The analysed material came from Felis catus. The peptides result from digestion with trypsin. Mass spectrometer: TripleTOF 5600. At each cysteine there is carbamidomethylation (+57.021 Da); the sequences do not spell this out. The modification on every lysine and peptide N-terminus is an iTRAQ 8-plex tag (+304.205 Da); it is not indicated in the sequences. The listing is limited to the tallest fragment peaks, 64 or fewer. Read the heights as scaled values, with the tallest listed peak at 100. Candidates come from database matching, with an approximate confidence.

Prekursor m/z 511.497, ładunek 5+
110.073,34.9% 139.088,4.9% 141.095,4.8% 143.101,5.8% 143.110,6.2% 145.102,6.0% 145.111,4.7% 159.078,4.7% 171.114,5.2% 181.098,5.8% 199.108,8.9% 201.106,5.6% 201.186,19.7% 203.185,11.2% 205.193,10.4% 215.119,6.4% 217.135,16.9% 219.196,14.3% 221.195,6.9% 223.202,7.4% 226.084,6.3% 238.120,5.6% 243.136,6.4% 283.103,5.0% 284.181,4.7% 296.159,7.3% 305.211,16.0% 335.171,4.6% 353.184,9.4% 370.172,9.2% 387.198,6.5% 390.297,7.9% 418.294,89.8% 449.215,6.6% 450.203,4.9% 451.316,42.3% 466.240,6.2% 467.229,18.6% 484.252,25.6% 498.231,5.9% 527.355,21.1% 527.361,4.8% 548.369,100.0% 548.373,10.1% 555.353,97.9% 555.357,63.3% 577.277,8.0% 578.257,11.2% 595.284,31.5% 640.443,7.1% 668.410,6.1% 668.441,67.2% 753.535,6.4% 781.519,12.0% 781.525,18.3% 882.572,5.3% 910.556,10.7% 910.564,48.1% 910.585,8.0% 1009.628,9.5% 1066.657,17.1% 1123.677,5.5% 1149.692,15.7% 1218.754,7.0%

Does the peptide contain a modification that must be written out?
The answer is no.

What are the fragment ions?
451.316: y1 +K; 548.373: y2 +P; 418.294: b1 +L; 555.357: b2 +H; 668.441: b3 +I; 781.525: b4 +I; 910.564: b5 +E; 1009.628: b6 +V; 1066.657: b7 +G; 1149.692: b8-H2O; 390.297: a1; 527.361: a2; 640.443: a3; 882.572: a5; 159.078: internal GT; 171.114: internal TP-CO; 181.098: internal TP-H2O; 199.108: internal TP; 243.136: internal IE; 296.159: internal TPP; 353.184: internal GTPP; 370.172: internal PTGN; 498.231: internal PTGNQ; 595.284: internal PPTGNQ; 110.073: imm H; 305.211: cleaved tag

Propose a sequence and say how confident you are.
LHIIEVGTPPTGNQPFPK - confident